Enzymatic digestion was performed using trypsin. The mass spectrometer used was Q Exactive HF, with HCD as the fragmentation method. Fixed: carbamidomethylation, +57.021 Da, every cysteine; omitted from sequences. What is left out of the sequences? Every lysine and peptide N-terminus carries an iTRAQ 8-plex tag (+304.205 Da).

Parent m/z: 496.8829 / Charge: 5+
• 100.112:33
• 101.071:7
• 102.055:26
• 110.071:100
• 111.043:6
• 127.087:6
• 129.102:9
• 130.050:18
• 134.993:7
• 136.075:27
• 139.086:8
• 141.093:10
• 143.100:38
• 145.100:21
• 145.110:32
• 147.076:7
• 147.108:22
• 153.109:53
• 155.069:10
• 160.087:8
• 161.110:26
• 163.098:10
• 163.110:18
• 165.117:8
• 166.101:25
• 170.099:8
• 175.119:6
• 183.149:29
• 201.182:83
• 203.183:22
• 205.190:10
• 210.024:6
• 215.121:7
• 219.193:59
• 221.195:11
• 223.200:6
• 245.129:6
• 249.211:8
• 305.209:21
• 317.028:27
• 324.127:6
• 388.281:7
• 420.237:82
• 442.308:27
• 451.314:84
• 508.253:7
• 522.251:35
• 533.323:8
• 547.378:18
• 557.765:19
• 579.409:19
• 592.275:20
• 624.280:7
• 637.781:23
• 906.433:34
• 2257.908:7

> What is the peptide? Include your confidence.
DLEEDHACIPLKK (0.99)

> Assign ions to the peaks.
[(102.06, "Imm-E"), (110.07, "Imm-H"), (305.21, "whole tag"), (324.13, "internal DHA"), (420.24, "b1"), (442.31, "y2^2"), (451.31, "y1"), (522.25, "b6^2"), (533.32, "b2"), (547.38, "y4^2"), (557.77, "b7^2"), (637.78, "b8^2"), (906.43, "b5")]

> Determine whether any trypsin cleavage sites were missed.
1 found, after K12.

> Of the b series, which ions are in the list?
b1, b2, b5, b6, b7 and b8.